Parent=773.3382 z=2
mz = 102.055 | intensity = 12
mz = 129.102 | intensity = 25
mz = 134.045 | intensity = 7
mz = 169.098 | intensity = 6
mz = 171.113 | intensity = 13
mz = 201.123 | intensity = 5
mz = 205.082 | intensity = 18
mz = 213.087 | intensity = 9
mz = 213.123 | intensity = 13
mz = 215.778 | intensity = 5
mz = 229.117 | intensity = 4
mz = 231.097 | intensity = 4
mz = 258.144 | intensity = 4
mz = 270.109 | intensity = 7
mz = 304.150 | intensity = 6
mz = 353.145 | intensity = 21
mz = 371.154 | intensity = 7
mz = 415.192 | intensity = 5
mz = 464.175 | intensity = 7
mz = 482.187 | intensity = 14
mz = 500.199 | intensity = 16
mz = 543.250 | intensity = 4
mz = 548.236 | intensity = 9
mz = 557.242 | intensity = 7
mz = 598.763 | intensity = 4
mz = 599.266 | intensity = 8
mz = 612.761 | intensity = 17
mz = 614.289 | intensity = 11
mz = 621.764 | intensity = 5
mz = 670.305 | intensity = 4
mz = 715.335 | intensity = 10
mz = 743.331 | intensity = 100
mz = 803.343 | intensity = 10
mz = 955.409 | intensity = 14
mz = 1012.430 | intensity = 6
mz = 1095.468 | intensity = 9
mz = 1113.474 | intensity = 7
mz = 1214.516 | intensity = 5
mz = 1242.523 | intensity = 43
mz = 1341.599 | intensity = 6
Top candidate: REEQAEPDGTEVAD
Reliability: confident, 99%
Elemental formula: C61H96N18O29
Mass error: +1.8 ppm
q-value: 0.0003
Measured neutral mass: 1544.662 Da
Order taken from the database: R1-E3, P7-D8
Fragment ions:
* 102.055 = Imm-E
* 134.045 = y1
* 171.113 = int. VA
* 201.123 = int. EV-CO
* 205.082 = y2
* 213.087 = int. PD
* 229.117 = int. EV
* 231.097 = int. TE
* 270.109 = int. PDG
* 304.150 = y3
* 371.154 = int. PDGT
* 415.192 = b3
* 500.199 = int. PDGTE
* 543.250 = b4
* 548.236 = b10-H2O^2
* 557.242 = b10^2
* 599.266 = int. PDGTEV
* 612.761 = b11-H2O^2
* 614.289 = b5
* 621.764 = b11^2
* 715.335 = a6
* 743.331 = b6
* 803.343 = y8
* 955.409 = b8
* 1012.430 = b9
* 1095.468 = b10-H2O
* 1113.474 = b10
* 1242.523 = b11
* 1341.599 = b12

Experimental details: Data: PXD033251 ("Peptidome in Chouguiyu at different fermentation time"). Organism: Siniperca chuatsi. Conditions of this sample: material: fermented fish (Chouguiyu); treatment: spontaneous fermentation; time: 8 days fermentation; extract: peptide extract (0.01 M HCl, ethanol deproteinised). Measurement was carried out with no protease digestion. Peptides were fragmented with HCD and the spectra were recorded on Q Exactive HF.